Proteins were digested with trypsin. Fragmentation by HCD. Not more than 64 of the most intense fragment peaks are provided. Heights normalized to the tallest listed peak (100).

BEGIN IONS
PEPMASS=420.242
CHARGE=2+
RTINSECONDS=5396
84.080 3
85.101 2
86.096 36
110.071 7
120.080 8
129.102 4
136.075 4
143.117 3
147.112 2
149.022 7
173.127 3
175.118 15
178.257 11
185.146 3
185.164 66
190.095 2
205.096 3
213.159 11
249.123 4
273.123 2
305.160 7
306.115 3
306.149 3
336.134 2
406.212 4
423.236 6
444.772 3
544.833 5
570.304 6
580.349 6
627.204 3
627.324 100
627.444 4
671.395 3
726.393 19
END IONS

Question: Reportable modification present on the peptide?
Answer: The answer is no.

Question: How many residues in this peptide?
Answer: 7 residues.

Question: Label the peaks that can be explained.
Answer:
y1+: 175.118
y3+: 423.236
y4+: 570.304
y5+: 627.324
y6+: 726.393
b2+: 213.159
y2-NH3+: 305.160
y3-NH3+: 406.212
a2+: 185.164
int GF: 205.096
int FT: 249.123
Imm-L/I: 86.096
Imm-F: 120.080

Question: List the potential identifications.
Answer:
1) LVGFTFR (confident)

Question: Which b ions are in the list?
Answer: b2.

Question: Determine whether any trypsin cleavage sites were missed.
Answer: Zero.

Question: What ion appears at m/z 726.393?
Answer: Peak m/z 726.393 -> y6+: the last 6 residues (VGFTFR), charge 1+.

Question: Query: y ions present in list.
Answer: y1, y3, y4, y5 and y6.